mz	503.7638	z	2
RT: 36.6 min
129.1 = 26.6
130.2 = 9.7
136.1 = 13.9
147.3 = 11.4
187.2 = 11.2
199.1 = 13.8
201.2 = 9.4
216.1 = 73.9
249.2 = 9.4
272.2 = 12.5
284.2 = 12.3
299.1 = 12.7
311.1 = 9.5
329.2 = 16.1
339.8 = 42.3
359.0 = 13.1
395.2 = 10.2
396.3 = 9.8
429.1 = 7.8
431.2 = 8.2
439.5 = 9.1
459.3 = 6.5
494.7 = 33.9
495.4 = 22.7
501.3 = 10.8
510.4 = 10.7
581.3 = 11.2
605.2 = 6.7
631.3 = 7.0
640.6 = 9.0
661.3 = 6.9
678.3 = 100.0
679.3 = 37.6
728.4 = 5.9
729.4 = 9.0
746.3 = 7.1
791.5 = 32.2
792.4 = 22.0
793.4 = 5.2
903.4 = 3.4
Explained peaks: {"147.3": "y1", "395.2": "y3", "510.4": "y4", "581.3": "y5", "678.3": "y6", "339.8": "y6++", "791.5": "y7", "216.1": "b2", "329.2": "b3", "129.1": "y1-H2O", "661.3": "y6-NH3", "199.1": "b2-NH3", "311.1": "b3-H2O", "494.7": "parent-H2O++", "679.3": "y6 isotope"}
Assignment: SQLPADFTK
How sure: 0.90
Other possibilities: none
Molecular formula: C45H71N11O15; Theoretical neutral mass: 1005.5131 Da; Precursor error: -0.1 ppm; Precursor neutral mass: 1005.513 Da; Order not shown by the fragments: S1-Q2, F7-T8

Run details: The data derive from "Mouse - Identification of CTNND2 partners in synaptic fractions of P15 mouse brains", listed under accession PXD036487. Organism of origin: Mus musculus. Sample details: strain: Swiss; material: brain synaptic membrane fraction; time: postnatal day 15. Proteins were digested with trypsin. Acquisition: HCD on Orbitrap Fusion. Fragments were measured at unit resolution, so match them within 0.5 m/z.